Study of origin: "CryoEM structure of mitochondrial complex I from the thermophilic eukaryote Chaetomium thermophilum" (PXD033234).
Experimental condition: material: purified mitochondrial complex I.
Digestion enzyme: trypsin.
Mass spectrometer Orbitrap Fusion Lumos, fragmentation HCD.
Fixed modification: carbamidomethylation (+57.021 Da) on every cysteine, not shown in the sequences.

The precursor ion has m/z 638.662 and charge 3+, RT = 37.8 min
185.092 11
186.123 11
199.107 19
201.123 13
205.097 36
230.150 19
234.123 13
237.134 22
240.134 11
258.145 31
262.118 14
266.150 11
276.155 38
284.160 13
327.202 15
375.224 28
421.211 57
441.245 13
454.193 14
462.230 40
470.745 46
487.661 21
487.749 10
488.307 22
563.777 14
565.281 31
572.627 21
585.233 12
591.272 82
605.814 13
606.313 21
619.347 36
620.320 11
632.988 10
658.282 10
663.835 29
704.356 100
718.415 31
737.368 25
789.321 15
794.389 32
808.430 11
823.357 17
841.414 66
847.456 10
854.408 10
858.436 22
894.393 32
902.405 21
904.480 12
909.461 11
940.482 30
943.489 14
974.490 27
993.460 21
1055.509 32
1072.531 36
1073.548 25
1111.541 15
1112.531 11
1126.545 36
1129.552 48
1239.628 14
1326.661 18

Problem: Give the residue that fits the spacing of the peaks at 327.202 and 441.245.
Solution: The gap comes to 114.043. The residue that fits is asparagine (N), residue mass 114.043.

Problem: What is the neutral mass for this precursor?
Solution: Mass (neutral) 1912.964 Da, computed as (m/z − 1.00728) × 3.

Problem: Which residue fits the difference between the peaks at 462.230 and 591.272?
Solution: The gap is 129.042, which matches glutamate (E), residue mass 129.043.

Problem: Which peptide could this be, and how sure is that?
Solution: PTKNFSLADVHIEGTER 0.99

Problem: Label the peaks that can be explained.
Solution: 199.11 -> b2+; 201.12 -> internal SL; 230.15 -> internal TK; 234.12 -> internal NF-CO; 237.13 -> internal VH; 262.12 -> internal NF; 327.20 -> b3+; 421.21 -> y7++; 441.25 -> b4+; 462.23 -> y4+; 470.75 -> y8++; 487.75 -> b9++; 563.78 -> y10++; 572.63 -> y15+++; 591.27 -> y5+; 605.81 -> b11++; 606.31 -> y16+++; 620.32 -> y11++; 632.99 -> precursor-NH3+++; 663.84 -> y12++; 704.36 -> y6+; 737.37 -> y13++; 794.39 -> y14++; 841.41 -> y7+; 858.44 -> y15++; 940.48 -> y8+; 974.49 -> b9+; 1055.51 -> y9+; 1126.55 -> y10+; 1239.63 -> y11+; 1326.66 -> y12+